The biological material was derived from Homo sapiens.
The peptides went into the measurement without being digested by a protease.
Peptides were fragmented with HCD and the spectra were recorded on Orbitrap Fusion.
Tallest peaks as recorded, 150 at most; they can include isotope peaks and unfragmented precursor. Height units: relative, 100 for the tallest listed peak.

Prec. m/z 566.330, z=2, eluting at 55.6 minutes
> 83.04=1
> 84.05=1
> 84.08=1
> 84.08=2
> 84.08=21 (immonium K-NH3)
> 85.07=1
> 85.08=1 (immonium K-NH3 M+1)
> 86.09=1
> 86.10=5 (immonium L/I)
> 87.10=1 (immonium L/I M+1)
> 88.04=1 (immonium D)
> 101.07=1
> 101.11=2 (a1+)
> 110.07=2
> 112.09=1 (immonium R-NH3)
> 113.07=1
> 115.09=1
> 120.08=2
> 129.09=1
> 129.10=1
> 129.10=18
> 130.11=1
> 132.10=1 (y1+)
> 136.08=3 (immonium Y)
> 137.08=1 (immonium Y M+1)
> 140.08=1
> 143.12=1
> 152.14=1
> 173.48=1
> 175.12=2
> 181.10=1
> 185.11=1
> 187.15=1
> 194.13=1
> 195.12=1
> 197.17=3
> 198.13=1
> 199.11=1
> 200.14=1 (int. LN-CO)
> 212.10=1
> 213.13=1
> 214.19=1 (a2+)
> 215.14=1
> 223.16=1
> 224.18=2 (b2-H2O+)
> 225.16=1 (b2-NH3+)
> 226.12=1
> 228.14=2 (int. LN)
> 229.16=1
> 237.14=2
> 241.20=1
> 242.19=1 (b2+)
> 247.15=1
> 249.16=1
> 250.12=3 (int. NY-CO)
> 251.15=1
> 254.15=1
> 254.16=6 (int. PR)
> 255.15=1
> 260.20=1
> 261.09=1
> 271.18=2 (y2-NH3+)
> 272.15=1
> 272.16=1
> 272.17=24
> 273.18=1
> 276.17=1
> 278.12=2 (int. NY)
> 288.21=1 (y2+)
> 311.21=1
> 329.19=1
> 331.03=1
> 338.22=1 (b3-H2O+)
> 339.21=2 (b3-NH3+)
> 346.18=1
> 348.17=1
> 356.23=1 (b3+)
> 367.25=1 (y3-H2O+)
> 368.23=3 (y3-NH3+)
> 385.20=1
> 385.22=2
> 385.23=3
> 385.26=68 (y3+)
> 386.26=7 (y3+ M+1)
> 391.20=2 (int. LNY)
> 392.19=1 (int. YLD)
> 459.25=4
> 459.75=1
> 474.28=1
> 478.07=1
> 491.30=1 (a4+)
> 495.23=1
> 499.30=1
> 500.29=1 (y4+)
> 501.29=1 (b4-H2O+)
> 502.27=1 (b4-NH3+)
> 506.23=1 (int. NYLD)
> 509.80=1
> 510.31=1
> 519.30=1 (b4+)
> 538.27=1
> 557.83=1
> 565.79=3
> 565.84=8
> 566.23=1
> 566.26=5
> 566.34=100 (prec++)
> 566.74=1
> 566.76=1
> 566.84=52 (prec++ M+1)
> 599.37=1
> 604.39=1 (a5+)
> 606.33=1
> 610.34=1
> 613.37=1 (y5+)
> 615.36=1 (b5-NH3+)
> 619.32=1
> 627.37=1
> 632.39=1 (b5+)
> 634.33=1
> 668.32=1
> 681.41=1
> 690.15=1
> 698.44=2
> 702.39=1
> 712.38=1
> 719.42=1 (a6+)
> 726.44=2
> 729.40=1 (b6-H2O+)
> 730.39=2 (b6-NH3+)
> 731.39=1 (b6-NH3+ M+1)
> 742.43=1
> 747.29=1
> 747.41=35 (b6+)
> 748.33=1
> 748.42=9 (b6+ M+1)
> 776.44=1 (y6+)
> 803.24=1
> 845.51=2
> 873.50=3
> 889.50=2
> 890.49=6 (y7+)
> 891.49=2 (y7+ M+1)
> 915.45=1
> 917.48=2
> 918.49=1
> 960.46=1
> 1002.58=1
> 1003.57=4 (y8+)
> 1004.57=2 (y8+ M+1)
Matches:
* KLNYLDPRI: 99%
Modifications: none
Precursor neutral mass: 1130.645 Da